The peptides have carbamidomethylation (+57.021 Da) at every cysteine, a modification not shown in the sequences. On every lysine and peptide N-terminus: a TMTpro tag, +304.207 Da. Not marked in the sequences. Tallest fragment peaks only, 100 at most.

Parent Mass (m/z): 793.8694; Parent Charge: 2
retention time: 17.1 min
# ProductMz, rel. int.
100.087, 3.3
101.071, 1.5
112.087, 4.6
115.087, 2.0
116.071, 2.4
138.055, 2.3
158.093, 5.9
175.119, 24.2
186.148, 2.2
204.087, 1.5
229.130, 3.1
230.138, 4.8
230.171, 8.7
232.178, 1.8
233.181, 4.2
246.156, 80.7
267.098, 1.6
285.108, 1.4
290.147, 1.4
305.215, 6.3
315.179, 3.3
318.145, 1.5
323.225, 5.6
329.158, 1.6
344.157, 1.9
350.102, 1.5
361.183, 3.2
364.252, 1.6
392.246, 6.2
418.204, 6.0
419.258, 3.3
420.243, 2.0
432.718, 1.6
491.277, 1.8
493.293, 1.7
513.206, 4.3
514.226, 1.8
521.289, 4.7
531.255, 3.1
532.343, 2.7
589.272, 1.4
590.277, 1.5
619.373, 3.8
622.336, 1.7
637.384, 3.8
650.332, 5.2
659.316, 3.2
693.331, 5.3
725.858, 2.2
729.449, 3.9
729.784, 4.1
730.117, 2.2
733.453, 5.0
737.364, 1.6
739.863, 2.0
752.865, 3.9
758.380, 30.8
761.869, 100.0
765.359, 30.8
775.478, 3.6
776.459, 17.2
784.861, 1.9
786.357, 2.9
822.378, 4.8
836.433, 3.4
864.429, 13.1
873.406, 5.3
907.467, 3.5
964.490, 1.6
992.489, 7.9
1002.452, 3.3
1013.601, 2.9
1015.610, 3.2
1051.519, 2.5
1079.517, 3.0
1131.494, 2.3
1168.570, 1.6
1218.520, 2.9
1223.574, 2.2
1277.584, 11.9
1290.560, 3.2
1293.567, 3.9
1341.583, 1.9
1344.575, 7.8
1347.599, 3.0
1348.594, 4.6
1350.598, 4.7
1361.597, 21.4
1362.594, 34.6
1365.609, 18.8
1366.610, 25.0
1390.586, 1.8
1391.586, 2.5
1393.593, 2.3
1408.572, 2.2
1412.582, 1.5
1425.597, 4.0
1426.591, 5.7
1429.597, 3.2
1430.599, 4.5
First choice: SEEDVQSM(+15.99)DAR (confidence 99%)
Chemical formula: C56[13C]7H104N16[15N]2O27S
Mass error: +1.8 ppm
Share of listed intensity explained: 56%
Bond coverage: 10 of 10
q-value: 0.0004
Protein match: E3 ubiquitin-protein ligase CHFR (CHFR, Q96EP1)
Position in protein: 372-382
Measured neutral mass: 1585.724 Da
Labelled peaks: 101.071 is Imm-Q | 112.087 is Imm-R-NH3 | 158.093 is y1-NH3 | 175.119 is y1 | 229.130 is y2-NH3 | 246.156 is y2 | 305.215 is intact tag | 344.157 is y3-NH3 | 350.102 is int SM(+15.99)D | 361.183 is y3 | 364.252 is a1 | 392.246 is b1 | 493.293 is a2 | 521.289 is b2 | 531.255 is y5-CH4SO | 622.336 is a3 | 650.332 is b3 | 659.316 is y6-CH4SO | 737.364 is a4 | 758.380 is y7-CH4SO | 761.869 is precursor-CH4SO 2+ | 765.359 is b4 | 784.861 is precursor-H2O 2+ | 822.378 is y7 | 836.433 is a5 | 864.429 is b5 | 873.406 is y8-CH4SO | 964.490 is a6 | 992.489 is b6 | 1002.452 is y9-CH4SO | 1051.519 is a7 | 1079.517 is b7 | 1131.494 is y10-CH4SO | 1277.584 is b9-CH4SO | 1341.583 is b9

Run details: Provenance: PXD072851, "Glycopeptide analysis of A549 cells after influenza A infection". Conditions of this sample: organism: Homo sapiens; influenza A virus; strain: A549; material: cells; fraction: F14. The enzyme used for digestion was trypsin. Fragmentation used: HCD.